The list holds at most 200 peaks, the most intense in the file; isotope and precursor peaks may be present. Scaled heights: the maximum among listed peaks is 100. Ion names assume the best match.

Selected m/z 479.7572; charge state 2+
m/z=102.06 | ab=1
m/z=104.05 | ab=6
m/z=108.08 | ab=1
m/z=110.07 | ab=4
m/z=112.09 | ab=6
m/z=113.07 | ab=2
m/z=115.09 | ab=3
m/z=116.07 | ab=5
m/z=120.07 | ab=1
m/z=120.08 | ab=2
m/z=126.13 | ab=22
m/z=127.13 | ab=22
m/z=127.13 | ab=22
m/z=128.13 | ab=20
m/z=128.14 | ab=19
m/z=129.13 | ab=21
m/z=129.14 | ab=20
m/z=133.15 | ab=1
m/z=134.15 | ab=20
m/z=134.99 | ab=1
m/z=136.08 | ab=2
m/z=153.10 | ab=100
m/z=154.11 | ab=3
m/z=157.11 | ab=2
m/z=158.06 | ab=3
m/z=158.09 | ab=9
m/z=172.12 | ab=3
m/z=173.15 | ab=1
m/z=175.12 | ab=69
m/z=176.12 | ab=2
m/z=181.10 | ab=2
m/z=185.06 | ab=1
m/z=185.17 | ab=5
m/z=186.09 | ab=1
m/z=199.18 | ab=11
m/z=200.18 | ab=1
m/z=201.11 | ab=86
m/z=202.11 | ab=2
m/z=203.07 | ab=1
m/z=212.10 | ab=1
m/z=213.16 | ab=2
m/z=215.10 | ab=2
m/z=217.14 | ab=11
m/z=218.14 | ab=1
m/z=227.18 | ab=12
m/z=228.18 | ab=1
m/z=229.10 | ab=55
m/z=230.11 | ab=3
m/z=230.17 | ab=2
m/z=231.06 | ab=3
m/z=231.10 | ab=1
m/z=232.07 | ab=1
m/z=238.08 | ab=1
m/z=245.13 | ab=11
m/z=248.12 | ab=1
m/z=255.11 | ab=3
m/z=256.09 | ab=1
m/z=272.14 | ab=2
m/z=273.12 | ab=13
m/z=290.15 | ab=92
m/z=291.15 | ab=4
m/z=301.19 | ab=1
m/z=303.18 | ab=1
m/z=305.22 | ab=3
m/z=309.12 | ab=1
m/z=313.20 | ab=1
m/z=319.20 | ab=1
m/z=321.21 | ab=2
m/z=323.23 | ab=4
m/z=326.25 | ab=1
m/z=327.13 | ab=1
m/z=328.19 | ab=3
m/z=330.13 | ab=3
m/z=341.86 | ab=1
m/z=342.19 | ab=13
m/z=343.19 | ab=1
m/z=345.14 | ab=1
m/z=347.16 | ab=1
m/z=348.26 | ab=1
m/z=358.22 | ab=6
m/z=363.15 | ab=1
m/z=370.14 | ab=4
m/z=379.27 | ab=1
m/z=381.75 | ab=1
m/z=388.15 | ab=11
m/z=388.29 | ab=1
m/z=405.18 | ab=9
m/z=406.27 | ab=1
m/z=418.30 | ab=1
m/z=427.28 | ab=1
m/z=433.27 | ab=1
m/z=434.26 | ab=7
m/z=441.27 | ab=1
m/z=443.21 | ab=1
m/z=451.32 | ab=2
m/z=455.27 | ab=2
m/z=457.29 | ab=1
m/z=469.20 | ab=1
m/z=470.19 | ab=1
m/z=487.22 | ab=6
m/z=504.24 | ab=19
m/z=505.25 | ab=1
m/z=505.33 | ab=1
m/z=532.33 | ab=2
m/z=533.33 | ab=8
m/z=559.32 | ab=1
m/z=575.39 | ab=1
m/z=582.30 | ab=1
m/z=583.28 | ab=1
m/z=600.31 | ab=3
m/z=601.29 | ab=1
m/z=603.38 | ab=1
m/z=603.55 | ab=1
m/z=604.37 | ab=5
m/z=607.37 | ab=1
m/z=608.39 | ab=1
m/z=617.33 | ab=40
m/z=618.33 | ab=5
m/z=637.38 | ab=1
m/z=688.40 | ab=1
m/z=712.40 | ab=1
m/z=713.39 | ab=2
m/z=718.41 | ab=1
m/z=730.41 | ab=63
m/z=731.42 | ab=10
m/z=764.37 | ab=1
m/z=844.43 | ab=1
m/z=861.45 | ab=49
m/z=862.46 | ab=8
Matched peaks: 175.12 is y1 +R, 290.15 is y2 +D, 405.18 is y3 +D, 504.24 is y4 +V, 617.33 is y5 +L, 730.41 is y6 +L, 861.45 is y7 +M, 229.10 is b2 +PM, 342.19 is b3 +L, 455.27 is b4 +L, 157.11 is y1-H2O, 158.09 is y1-NH3, 272.14 is y2-H2O, 273.12 is y2-NH3, 388.15 is y3-NH3, 487.22 is y4-NH3, 600.31 is y5-NH3, 712.40 is y6-H2O, 713.39 is y6-NH3, 844.43 is y7-NH3, 201.11 is a2, 427.28 is a4, 185.17 is int LV-CO, 199.18 is int LL-CO, 203.07 is int DD-CO, 213.16 is int LV, 215.10 is int VD, 217.14 is int ML-CO, 227.18 is int LL, 231.06 is int DD, 245.13 is int ML, 328.19 is int LVD, 358.22 is int MLL, 441.27 is int LLVD, 443.21 is int LVDD, 457.29 is int MLLV, 104.05 is immonium M, 112.09 is immonium R-NH3, 176.12 is y1 13C, 200.18 is int LL-CO 13C, 202.11 is a2 13C, 218.14 is int ML-CO 13C, 228.18 is int LL 13C, 230.11 is b2 13C, 291.15 is y2 13C, 343.19 is b3 13C, 505.25 is y4 13C, 618.33 is y5 13C, 731.42 is y6 13C, 862.46 is y7 13C
Proposed peptide: PMLLVDDR [near certain]
Mods: none | Formula: C41H71N11O13S | Calculated mass: 957.4954 Da | Mass error: +4.7 ppm | Backbone bonds with an ion: 7 of 7 | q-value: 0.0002 | From protein: Haloacid dehalogenase-like hydrolase domain-containing protein 2 (Hdhd2, Q3UGR5) | Precursor neutral mass: 957.500 Da

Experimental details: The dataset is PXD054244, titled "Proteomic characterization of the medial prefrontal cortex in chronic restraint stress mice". Sample from Mus musculus. Sample conditions: material: medial prefrontal cortex. Protein digestion was performed with trypsin. These spectra were measured on Orbitrap Fusion Lumos.